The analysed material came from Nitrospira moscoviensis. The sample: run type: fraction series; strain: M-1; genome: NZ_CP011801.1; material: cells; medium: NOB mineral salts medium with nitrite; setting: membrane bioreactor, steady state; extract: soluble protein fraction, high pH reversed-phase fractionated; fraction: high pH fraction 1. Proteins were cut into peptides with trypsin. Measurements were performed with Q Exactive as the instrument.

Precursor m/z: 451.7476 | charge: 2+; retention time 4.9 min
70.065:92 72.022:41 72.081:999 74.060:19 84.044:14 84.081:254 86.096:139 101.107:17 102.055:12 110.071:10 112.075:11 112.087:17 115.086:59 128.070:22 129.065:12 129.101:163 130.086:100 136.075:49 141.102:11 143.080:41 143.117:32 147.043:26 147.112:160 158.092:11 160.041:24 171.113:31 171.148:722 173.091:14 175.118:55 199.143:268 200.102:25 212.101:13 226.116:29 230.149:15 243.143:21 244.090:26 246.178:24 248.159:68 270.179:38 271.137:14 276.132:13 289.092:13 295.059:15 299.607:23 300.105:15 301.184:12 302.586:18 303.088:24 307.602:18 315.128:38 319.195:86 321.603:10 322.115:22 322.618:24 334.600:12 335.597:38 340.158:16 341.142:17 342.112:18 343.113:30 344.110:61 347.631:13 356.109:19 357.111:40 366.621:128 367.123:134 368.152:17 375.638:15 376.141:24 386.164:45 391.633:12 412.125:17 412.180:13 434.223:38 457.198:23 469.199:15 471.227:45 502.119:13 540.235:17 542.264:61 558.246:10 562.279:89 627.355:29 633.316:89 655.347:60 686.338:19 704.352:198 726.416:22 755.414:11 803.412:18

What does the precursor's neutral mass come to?
901.481 Da, found by subtracting 1.00728 from the m/z and multiplying the difference by 2.

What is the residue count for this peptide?
Peptide length = 10 residues.

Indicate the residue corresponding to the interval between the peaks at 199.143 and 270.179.
The gap is 71.036, which matches alanine (A), residue mass 71.037.

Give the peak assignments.
y1 +K 147.112; y2 +T 248.159; y3 +A 319.195; y4 +D 434.223; y6 +GA 562.279; y7 +A 633.316; y8 +A 704.352; y9 +V 803.412; b2 +VV 199.143; b3 +A 270.179; y1-H2O 129.101; y1-NH3 130.086; y2-H2O 230.149; y3-H2O 301.184; y8-H2O 686.338; a2 171.148; internal AA-CO 115.086; internal AG 129.065; internal AA 143.080; internal VA-CO 143.117; internal VA 171.113; internal AT 173.091; internal AAG 200.102; internal GAD 244.090; internal AAGA 271.137; internal AGAD 315.128; Imm-V 72.081; Imm-T 74.060; Imm-K-NH3 84.081; Imm-K 101.107

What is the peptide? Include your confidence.
VVAAGADATK (confidence 0.99)

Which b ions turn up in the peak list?
b2 and b3.